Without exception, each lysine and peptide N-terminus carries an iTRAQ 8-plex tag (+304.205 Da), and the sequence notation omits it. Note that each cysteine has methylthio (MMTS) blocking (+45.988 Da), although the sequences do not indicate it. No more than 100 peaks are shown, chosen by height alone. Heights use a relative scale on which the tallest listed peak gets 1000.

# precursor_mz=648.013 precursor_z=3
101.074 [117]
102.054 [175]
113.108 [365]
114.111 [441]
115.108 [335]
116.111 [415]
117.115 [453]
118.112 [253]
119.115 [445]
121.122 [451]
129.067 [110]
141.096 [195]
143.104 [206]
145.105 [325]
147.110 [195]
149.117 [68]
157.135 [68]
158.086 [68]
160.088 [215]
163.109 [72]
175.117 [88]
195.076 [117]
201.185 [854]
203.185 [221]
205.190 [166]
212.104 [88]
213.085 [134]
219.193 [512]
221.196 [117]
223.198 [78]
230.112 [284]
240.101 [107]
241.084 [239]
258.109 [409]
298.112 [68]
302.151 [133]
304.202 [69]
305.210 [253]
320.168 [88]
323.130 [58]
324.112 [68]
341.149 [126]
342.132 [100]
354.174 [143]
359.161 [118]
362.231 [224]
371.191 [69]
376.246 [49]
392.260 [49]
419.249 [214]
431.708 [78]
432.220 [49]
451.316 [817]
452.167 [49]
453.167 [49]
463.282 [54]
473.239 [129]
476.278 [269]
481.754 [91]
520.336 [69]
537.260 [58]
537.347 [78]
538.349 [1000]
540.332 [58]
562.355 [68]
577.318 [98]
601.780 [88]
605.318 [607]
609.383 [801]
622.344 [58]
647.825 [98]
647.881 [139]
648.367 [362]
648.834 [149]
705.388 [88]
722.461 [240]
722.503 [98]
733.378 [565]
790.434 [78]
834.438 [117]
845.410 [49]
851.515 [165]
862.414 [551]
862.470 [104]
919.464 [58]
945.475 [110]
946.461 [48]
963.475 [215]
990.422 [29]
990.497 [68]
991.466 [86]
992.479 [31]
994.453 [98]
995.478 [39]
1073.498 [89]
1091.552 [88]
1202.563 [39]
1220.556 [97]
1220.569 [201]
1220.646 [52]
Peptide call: GGGEQETQELASK (0.99)
PTMs: only the fixed ones
Calculated mass: 1941.0265 Da
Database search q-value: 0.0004
Peak assignments:
mz,ion
538.349,y2
451.316,y1
609.383,y3
605.318,b4
733.378,b5
862.414,b6
117.115,tag reporter
121.122,tag reporter
119.115,tag reporter
114.111,tag reporter
116.111,tag reporter
258.109,internal-EQ
113.108,tag reporter
115.108,tag reporter
230.112,internal-TQ
476.278,b3
305.210,intact tag
118.112,tag reporter
722.461,y4
362.231,b1
963.475,b7
419.249,b2
1220.569,b9
102.054,E immonium
851.515,y5
945.475,b7-H2O
1073.498,b8-H2O
212.104,internal-TQ-H2O
371.191,internal-QEL
520.336,y2-H2O
845.410,b6-NH3
1202.563,b9-H2O

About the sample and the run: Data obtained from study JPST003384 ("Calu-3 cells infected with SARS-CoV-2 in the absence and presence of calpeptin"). The sample under study is from Homo sapiens. Experimental condition: strain: Calu-3; material: cells. Digestion: trypsin. What were the spectra measured on? TripleTOF 5600.